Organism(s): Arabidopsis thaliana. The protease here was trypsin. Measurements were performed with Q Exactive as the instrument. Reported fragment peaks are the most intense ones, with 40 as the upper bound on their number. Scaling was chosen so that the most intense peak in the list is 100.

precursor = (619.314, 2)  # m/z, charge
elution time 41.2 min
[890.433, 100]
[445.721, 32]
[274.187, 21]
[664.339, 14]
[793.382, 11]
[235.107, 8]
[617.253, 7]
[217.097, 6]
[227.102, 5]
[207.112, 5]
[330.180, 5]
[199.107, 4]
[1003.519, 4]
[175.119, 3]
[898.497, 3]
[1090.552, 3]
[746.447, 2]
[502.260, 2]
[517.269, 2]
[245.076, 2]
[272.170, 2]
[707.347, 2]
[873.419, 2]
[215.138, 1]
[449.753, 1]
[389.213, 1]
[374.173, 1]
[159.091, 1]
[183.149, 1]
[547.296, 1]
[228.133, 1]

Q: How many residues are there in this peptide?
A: 10 amino acid residues.

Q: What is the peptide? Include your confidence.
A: FSIPEFQDVR
Certainty: 99%

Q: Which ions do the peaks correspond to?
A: 175.119 is y1; 199.107 is PE-CO internal; 207.112 is a2; 217.097 is b2-H2O; 227.102 is PE internal; 235.107 is b2; 274.187 is y2; 330.180 is b3-H2O; 374.173 is PEF internal; 389.213 is y3; 445.721 is y7++; 502.260 is y8++; 517.269 is y4; 617.253 is PEFQD internal; 664.339 is y5; 793.382 is y6; 890.433 is y7; 1003.519 is y8; 1090.552 is y9

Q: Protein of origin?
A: Centromere protein C (CENPC, Q66LG9), residues 269 to 278 (not unique: other genes encoding it, 3).

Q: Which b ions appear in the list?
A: b2.

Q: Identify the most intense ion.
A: m/z 890.433 is due to y7, that is, the last 7 residues (PEFQDVR), charge 1+.

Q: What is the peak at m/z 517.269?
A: Assignment for m/z 517.269: y4, i.e. the last 4 residues (QDVR), charge 1+.